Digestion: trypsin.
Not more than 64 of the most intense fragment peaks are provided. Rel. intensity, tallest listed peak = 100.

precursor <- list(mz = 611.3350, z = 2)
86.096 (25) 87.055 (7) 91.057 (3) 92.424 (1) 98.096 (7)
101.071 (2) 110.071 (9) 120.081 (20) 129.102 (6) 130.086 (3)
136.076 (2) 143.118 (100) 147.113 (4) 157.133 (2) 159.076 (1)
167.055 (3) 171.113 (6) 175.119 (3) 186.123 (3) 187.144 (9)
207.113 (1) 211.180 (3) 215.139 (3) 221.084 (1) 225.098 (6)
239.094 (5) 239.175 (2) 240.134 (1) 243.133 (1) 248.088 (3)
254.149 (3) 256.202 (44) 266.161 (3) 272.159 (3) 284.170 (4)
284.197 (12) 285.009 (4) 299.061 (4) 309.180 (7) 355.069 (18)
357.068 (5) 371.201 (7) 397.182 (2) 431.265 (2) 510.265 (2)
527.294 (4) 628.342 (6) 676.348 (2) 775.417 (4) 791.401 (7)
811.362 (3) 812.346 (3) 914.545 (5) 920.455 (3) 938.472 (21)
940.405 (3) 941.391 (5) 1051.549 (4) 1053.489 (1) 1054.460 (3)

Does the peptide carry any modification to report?
Yes, report carbamidomethylation on the N-terminus.

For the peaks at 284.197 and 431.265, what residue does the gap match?
The separation is 147.068, consistent with phenylalanine (F) at residue mass 147.068.

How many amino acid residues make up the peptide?
Its length is 10 residues.

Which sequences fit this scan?
(+57.02)-ILFYTGVSHK, fairly high

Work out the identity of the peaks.
86.10 (immonium L/I) | 110.07 (immonium H) | 120.08 (immonium F) | 129.10 (y1-18) | 130.09 (y1-17) | 136.08 (immonium Y) | 143.12 (a1) | 147.11 (y1) | 159.08 (int. TG) | 171.11 (b1) | 225.10 (int. SH) | 256.20 (a2) | 266.16 (y2-18) | 284.17 (y2) | 284.20 (b2) | 371.20 (y3) | 431.27 (b3) | 510.27 (y5-17) | 527.29 (y5) | 628.34 (y6) | 791.40 (y7) | 920.46 (y8-18) | 938.47 (y8) | 1051.55 (y9)

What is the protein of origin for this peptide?
Elongation factor G (fusA, P56002, Helicobacter pylori), residues 30 to 39.

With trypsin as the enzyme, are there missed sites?
No.

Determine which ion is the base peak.
The signal at m/z 143.118 corresponds to a1, namely the first residue (I), charge 1+, minus CO.